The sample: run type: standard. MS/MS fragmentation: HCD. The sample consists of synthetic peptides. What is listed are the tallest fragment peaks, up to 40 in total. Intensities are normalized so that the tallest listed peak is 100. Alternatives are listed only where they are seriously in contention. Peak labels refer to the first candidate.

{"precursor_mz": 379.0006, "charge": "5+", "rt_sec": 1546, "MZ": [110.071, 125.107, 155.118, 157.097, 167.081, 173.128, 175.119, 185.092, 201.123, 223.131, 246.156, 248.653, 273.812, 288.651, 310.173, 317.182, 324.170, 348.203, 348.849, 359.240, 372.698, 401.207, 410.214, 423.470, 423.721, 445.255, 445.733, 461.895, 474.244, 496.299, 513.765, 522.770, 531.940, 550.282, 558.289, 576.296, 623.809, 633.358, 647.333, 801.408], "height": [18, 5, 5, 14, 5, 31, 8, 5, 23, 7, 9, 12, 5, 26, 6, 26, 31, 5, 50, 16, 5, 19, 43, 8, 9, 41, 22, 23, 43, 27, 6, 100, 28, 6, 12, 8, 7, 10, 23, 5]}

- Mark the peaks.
  175.119 y1, 246.156 y2, 359.240 y3, 496.299 y4, 248.653 y4 2+, 633.358 y5, 317.182 y5 2+, 410.214 y7 2+, 273.812 y7 3+, 445.733 y8 2+, 474.244 y9 2+, 522.770 y10 2+, 348.849 y10 3+, 558.289 y11 2+, 623.809 y12 2+, 461.895 y13 3+, 531.940 y15 3+, 201.123 b2, 372.698 y6-H2O 2+, 801.408 y7-H2O, 401.207 y7-H2O 2+, 513.765 y10-H2O 2+, 173.128 a2, 157.097 internal SP-CO, 167.081 internal SP-H2O, 185.092 internal SP, 348.203 internal PLH, 445.255 internal PPLH, 550.282 internal PLHMA, 576.296 internal PPLHM, 647.333 internal PPLHMA, 110.071 immonium H

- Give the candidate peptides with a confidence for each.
  LSPPLHMAPGAGEHHLAR (0.99)